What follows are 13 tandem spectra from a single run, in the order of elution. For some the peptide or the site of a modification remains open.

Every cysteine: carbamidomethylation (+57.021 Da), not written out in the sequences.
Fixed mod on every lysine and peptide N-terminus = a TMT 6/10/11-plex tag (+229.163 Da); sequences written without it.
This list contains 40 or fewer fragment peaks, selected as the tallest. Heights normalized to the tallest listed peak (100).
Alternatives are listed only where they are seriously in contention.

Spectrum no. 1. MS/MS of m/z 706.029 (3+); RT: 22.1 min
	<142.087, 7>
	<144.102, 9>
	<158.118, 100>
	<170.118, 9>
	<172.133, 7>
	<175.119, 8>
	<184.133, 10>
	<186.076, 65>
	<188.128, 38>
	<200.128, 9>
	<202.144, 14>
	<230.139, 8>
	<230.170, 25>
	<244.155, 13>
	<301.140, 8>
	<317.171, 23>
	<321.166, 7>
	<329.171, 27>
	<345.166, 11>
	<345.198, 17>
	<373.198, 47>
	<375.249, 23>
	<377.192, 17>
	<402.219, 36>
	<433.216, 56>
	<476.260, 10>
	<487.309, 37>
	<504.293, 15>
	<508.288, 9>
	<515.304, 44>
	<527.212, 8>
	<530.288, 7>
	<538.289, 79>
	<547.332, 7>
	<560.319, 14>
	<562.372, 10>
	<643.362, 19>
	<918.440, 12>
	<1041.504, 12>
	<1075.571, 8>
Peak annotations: 175.119 = y1 | 433.216 = y5 | 1075.571 = y9 | 538.289 = y9^2 | 345.198 = b1 | 402.219 = b2 | 515.304 = b3 | 1041.504 = b9 | 487.309 = a3 | 527.212 = int. P(ox)GSPGD | 643.362 = int. DP(ox)GK | 230.170 = whole tag
Plausible peptides:
* DGIP(ox)GSPGDP(ox)GKDGGSGR - doubtful, 20%
* DGIPGSP(ox)GDP(ox)GKDGGSGR - doubtful, 20%
* anything else - tentative, 60%

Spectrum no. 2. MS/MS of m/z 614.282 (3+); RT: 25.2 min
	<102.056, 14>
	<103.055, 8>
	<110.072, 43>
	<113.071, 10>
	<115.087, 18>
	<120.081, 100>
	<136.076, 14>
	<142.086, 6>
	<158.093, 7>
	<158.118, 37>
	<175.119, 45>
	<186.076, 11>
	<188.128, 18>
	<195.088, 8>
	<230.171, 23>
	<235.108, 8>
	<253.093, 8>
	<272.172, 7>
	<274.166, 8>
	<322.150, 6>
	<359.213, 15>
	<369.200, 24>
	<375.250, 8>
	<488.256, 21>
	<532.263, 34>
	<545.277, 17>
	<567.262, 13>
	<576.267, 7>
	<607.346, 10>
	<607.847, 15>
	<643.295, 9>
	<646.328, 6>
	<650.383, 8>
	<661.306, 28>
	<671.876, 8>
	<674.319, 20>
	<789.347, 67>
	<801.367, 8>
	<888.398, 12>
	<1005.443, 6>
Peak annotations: 175.119 = y1 | 369.200 = y3 | 532.263 = y4 | 661.306 = y5 | 359.213 = b1 | 488.256 = b2 | 545.277 = b3 | 674.319 = b4 | 789.347 = b5 | 158.093 = y1-NH3 | 643.295 = y5-H2O | 322.150 = y5-H2O^2 | 1005.443 = b7-H2O | 646.328 = a4 | 195.088 = int. GH | 235.108 = int. FS | 102.056 = imm(E) | 110.072 = imm(H) | 120.081 = imm(F) | 136.076 = imm(Y) | 230.171 = whole tag
Plausible peptides:
* EEGEDFSREYGHR with an M+1 precursor - fairly confident, 90%
Chemical formula: C75[13C]4H115N22[15N]O28; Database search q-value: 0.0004

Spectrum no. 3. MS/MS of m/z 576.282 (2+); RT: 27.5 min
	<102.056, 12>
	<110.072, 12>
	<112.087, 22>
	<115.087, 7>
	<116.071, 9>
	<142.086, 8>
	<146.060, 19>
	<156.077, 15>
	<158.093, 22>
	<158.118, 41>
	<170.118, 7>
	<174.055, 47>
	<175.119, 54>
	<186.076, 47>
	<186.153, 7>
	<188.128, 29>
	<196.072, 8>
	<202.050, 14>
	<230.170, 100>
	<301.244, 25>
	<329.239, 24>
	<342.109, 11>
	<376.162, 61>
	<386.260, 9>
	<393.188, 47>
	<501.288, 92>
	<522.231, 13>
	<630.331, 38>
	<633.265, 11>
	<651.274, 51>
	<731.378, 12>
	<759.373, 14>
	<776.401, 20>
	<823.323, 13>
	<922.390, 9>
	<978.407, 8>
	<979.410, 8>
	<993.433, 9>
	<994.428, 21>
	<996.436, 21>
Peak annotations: 175.119 = y1 | 393.188 = y2 | 522.231 = y3 | 651.274 = y4 | 823.323 = y6 | 329.239 = b1 | 386.260 = b2 | 501.288 = b3 | 630.331 = b4 | 759.373 = b5 | 158.093 = y1-NH3 | 376.162 = y2-NH3 | 633.265 = y4-H2O | 301.244 = a1 | 731.378 = a5 | 102.056 = imm(E) | 112.087 = imm(R-NH3) | 230.170 = whole tag
Plausible peptides:
* VGDEEW(diox)R - fairly confident, 90%
Chemical formula: C46[13C]4H75N12[15N]O18; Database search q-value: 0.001

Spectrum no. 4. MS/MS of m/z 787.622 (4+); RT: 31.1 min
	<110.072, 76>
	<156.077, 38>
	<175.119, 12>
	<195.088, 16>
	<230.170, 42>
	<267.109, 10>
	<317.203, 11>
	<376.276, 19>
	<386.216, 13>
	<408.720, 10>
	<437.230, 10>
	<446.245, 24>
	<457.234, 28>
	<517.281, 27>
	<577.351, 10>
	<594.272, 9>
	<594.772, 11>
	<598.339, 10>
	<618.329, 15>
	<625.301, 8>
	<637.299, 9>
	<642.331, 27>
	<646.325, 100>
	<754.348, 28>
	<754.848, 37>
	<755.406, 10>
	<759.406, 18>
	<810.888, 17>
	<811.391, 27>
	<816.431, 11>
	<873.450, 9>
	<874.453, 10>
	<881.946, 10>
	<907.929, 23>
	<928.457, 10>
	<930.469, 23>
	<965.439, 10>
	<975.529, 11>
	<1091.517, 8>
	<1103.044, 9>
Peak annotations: 175.119 = y1 | 386.216 = y4 | 642.331 = y6 | 457.234 = y8^2 | 637.299 = y12^2 | 754.348 = y14^2 | 810.888 = y15^2 | 907.929 = y17^2 | 965.439 = y18^2 | 317.203 = b1 | 446.245 = b2 | 517.281 = b3 | 646.325 = b4 | 759.406 = b5 | 816.431 = b6 | 873.450 = b7 | 930.469 = b8 | 625.301 = y6-NH3 | 754.848 = b14-H2O^2 | 811.391 = b15-H2O^2 | 618.329 = a4 | 195.088 = int. GH | 110.072 = imm(H) | 230.170 = whole tag | 874.453 = b7 isotope
Plausible peptides:
* SEAELGGGASEDGHLSFTGSDRDQQGPGR with an M+1 precursor - confident, 99%
Chemical formula: C125[13C]4H201N40[15N]O51; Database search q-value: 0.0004

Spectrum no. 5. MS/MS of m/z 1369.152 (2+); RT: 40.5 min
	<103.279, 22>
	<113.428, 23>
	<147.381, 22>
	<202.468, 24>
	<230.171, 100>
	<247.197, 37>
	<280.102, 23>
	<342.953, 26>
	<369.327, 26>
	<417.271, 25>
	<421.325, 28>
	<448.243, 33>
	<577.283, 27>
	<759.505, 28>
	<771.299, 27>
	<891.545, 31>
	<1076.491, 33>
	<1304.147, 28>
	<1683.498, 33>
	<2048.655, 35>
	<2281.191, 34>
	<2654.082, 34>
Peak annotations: 759.505 = y4 | 448.243 = b1 | 577.283 = b2 | 1076.491 = b7 | 230.171 = whole tag
Plausible peptides:
* W(diox)EQGQADYM(ox)GADSFDNIKR - tentative, 40%
* anything else - tentative, 60%

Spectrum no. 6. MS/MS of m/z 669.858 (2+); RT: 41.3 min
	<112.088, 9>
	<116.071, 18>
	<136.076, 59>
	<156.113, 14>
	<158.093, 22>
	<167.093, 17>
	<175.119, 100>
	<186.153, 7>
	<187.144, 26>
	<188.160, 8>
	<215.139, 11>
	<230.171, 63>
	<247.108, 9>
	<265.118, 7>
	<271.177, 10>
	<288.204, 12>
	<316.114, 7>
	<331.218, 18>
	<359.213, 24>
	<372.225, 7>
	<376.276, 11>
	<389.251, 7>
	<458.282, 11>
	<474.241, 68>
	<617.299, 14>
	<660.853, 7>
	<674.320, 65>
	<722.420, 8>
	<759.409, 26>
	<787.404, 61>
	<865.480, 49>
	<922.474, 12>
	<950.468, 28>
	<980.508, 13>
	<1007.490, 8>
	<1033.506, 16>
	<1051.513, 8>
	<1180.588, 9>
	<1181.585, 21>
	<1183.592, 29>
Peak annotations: none made
Plausible peptides: no reliable match

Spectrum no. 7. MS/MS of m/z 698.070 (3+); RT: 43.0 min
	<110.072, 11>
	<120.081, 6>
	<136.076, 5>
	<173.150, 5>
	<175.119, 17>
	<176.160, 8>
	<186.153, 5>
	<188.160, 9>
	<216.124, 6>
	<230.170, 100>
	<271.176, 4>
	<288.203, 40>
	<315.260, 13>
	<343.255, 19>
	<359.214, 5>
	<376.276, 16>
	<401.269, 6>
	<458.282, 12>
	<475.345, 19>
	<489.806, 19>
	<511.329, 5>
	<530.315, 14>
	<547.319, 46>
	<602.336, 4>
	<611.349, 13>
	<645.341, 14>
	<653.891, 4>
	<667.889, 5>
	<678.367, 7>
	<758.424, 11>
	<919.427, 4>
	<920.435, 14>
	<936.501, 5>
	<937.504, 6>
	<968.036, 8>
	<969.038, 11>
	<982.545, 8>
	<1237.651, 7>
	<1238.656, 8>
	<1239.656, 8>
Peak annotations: 376.276 = y1 | 530.315 = y3 | 645.341 = y4 | 758.424 = y5 | 343.255 = b1 | 489.806 = b4^2 | 547.319 = b5^2 | 611.349 = b6^2 | 667.889 = b7^2 | 982.545 = y7-NH3 | 315.260 = a1 | 136.076 = imm(Y) | 230.170 = whole tag
Plausible peptides:
* LYKDDQLLDD(-h2o)GK - fairly confident, 85%
* anything else - doubtful, 15%
Chemical formula: C86[13C]12H157N18[15N]3O28; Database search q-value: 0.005

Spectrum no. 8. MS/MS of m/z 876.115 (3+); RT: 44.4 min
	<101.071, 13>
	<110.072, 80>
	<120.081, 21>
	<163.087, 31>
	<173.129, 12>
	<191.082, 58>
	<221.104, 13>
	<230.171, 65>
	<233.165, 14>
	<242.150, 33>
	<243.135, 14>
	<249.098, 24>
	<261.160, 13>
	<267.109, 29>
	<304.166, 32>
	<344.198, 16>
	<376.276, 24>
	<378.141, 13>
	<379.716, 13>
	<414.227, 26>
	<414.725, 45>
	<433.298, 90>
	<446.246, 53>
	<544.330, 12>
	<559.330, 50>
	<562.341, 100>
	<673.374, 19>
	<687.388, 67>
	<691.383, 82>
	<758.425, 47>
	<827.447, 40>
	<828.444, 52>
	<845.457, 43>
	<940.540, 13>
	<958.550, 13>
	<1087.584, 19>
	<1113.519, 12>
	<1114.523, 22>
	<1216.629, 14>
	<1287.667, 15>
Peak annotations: 376.276 = y1 | 433.298 = y2 | 562.341 = y3 | 691.383 = y4 | 828.444 = y5 | 414.725 = y5^2 | 446.246 = b2 | 559.330 = b3 | 687.388 = b4 | 758.425 = b5 | 845.457 = b6 | 958.550 = b7 | 1087.584 = b8 | 1216.629 = b9 | 1287.667 = b10 | 544.330 = y3-H2O | 673.374 = y4-H2O | 827.447 = b6-H2O | 940.540 = b7-H2O | 242.150 = int. LQ | 243.135 = int. EL | 249.098 = int. EH-H2O | 267.109 = int. EH | 101.071 = imm(Q) | 110.072 = imm(H) | 230.171 = whole tag
Plausible peptides:
* SELQASLEEAEAS(-h2o)LEHEEGK - doubtful, 35%
* SELQASLEEAE(-h2o)ASLEHEEGK - doubtful, 30%
* SELQASLEEAEASLE(-h2o)HEEGK - doubtful, 20%

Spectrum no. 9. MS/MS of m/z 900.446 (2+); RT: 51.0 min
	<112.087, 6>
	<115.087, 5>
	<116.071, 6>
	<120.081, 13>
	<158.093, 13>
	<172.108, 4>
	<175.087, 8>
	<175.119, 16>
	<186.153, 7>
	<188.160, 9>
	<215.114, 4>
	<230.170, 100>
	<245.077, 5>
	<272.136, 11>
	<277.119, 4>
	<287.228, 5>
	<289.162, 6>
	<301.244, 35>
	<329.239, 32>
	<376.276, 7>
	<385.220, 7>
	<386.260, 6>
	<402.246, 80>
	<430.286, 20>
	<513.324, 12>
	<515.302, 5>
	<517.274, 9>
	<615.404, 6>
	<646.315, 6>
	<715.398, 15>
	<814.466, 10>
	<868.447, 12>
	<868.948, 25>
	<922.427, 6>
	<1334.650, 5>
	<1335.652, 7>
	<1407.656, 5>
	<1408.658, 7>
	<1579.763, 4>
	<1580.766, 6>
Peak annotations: 175.119 = y1 | 289.162 = y3 | 402.246 = y4 | 517.274 = y5 | 646.315 = y6 | 922.427 = y8 | 329.239 = b1 | 430.286 = b2 | 158.093 = y1-NH3 | 215.114 = y2-NH3 | 272.136 = y3-NH3 | 385.220 = y4-NH3 | 1407.656 = y12-CH4SO | 513.324 = b3-CH4SO | 715.398 = b4-CH4SO | 814.466 = b5-CH4SO | 1334.650 = b9-CH4SO | 301.244 = a1 | 868.447 = prec-CH4SO^2 | 245.077 = int. ED | 277.119 = int. FE | 112.087 = imm(R-NH3) | 120.081 = imm(F) | 230.170 = whole tag | 1335.652 = b9-CH4SO isotope | 1408.658 = y12-CH4SO isotope
Plausible peptides:
* VTM(ox)W(ox)VFEEDIGGR - leaning, 75%
* anything else - doubtful, 25%

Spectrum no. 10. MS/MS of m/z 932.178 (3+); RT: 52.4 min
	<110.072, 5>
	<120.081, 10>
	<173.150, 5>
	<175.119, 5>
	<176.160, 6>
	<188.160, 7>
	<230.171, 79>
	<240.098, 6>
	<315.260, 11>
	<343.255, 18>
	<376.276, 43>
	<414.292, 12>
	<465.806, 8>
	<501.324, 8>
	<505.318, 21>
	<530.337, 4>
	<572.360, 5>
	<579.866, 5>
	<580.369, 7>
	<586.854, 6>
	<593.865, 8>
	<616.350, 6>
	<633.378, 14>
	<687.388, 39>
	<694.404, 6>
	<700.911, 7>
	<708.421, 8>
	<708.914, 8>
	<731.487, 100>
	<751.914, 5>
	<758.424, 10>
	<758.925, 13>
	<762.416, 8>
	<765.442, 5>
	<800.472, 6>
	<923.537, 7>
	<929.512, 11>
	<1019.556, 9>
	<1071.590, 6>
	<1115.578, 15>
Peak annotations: 376.276 = y1 | 505.318 = y2 | 633.378 = y3 | 762.416 = y4 | 586.854 = b6^2 | 616.350 = y3-NH3 | 230.171 = whole tag
Plausible peptides:
* SKLEQQVDDLESSLEQEK with an M+2 precursor - fairly confident, 90%
Chemical formula: C111[13C]12H205N26[15N]3O43; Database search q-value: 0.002

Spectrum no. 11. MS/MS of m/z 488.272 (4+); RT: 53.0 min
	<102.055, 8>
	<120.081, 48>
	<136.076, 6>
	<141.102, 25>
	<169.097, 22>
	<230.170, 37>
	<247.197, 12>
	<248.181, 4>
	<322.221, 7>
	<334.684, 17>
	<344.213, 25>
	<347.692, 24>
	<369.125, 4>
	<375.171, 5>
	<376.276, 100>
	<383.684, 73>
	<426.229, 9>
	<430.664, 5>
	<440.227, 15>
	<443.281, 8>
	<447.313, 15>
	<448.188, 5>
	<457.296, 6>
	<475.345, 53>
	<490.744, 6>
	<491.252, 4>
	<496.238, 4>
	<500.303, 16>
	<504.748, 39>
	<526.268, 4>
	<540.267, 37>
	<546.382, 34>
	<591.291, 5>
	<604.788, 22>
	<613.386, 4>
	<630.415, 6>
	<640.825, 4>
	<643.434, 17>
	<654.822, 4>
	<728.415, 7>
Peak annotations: 376.276 = y1 | 475.345 = y2 | 546.382 = y3 | 643.434 = y4 | 322.221 = y4^2 | 344.213 = b1 | 443.281 = b2 | 500.303 = b3 | 613.386 = b4 | 102.055 = imm(E) | 230.170 = whole tag
Plausible peptides:
* NVGLDIEAEVPAVK plus a calcium ion in place of two protons (+37.947 Da), site not determined - fairly confident, 90%

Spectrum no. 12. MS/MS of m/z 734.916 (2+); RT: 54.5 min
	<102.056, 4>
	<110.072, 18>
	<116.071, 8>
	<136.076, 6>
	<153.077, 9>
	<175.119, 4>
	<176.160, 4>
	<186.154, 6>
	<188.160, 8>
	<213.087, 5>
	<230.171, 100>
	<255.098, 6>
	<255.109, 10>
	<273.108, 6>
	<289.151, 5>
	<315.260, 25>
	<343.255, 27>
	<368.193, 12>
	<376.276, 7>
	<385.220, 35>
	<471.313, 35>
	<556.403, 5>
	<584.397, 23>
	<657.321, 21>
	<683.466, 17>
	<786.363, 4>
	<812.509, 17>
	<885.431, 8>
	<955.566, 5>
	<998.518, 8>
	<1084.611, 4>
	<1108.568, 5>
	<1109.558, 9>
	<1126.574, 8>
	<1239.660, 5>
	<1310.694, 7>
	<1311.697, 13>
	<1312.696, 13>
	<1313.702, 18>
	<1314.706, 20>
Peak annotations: 175.119 = y1 | 385.220 = y3 | 885.431 = y7 | 998.518 = y8 | 1126.574 = y9 | 343.255 = b1 | 471.313 = b2 | 584.397 = b3 | 955.566 = b6 | 1084.611 = b7 | 255.109 = y2-NH3 | 368.193 = y3-NH3 | 1108.568 = y9-H2O | 1109.558 = y9-NH3 | 315.260 = a1 | 556.403 = a3 | 102.056 = imm(E) | 230.171 = whole tag
Plausible peptides:
* IQLLEEELD(-h2o)R - fairly confident, 85%
* anything else - doubtful, 15%
Chemical formula: C62[13C]4H110N15[15N]O21; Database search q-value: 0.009

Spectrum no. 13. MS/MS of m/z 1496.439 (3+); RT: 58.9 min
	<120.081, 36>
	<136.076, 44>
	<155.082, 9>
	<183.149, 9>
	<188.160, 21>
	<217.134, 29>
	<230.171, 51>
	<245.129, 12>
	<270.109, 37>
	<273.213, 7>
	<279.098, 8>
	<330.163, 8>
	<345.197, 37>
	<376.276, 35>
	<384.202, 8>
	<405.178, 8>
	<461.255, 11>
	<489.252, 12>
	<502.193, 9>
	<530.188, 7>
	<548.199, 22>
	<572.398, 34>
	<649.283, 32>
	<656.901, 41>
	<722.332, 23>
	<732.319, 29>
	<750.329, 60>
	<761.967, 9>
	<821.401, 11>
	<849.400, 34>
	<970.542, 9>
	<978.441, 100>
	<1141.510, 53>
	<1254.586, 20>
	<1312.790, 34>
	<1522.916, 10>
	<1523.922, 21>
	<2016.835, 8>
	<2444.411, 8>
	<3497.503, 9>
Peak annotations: 376.276 = y1 | 572.398 = y3 | 1312.790 = y10 | 656.901 = y10^2 | 1522.916 = y12 | 761.967 = y12^2 | 345.197 = b1 | 489.252 = b3 | 649.283 = b4 | 750.329 = b5 | 849.400 = b6 | 978.441 = b7 | 1141.510 = b8 | 1254.586 = b9 | 732.319 = b5-H2O | 461.255 = a3 | 722.332 = a5 | 821.401 = a6 | 155.082 = int. PG | 217.134 = int. PF-CO | 245.129 = int. PF | 270.109 = int. PGD | 279.098 = int. DY | 548.199 = int. PGDYD | 120.081 = imm(F) | 136.076 = imm(Y) | 230.171 = whole tag | 1523.922 = y12 isotope
Plausible peptides:
* DGSCTVEYIPFTPGDYDVNITFGGQPIPGSPFRVPVK with an M+2 precursor - fairly confident, 85%
* anything else - doubtful, 15%
Chemical formula: C200[13C]8H312N46[15N]2O60S; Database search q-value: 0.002

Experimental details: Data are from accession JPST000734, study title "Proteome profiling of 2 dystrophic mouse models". Taxon: Mus musculus. Sample details: strain: C57BL/6 background; material: tibialis anterior muscle; health: mixed: healthy and Duchenne muscular dystrophy models; time: 80 weeks of age; multiplexed genotypes: wild type, mdx, mdx52 (3 mice each); fraction: IEF fraction 29. Proteins were subjected to digestion with trypsin. The spectra come from Q Exactive, and fragmentation was by HCD.